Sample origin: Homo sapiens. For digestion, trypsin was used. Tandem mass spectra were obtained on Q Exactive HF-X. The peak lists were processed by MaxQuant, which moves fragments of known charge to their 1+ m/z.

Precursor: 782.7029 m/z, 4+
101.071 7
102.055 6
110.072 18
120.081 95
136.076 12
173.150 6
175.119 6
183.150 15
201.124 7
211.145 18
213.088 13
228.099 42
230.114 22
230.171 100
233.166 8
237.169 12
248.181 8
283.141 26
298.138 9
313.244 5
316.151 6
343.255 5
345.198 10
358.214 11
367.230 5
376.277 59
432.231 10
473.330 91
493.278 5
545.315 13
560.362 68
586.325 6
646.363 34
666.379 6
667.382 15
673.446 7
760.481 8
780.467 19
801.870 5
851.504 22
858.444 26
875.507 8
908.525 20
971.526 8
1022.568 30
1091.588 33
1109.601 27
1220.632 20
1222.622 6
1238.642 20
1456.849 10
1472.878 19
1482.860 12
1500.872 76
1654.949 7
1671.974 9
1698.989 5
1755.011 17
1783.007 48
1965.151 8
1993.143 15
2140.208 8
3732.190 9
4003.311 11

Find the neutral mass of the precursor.
3126.782 Da; that is (m/z − 1.00728) times 4.

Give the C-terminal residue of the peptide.
Lysine (K).

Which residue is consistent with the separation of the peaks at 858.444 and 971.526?
gap=113.082; residue=leucine or isoleucine (L/I); residue mass=113.084

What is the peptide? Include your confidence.
(tmt)-DSITPDIATK(tmt)PGQPLFLDSISPK(tmt) (0.99)

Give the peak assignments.
y1: 376.277
y2: 473.330
y2^2+: 237.169
y3: 560.362
y4: 673.446
y5: 760.481
y6: 875.507
b1: 345.198
b2: 432.231
b3: 545.315
b4: 646.363
b6: 858.444
b7: 971.526
b10: 1500.872
b12: 1654.949
b13: 1783.007
b15: 1993.143
b16: 2140.208
b10-H2O: 1482.860
a10: 1472.878
a13: 1755.011
a15: 1965.151
internal PL-CO: 183.150
internal SI: 201.124
internal PL: 211.145
internal PD: 213.088
internal PGQ: 283.141
internal LDS: 316.151
internal PLF: 358.214
internal PGQPL: 493.278
internal PLFLD: 586.325
immonium Q: 101.071
immonium F: 120.081
whole tag: 230.171

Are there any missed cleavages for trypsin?
None.

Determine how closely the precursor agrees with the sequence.
The calculated m/z equals 782.7019; accordingly, the error equals +1.3 ppm.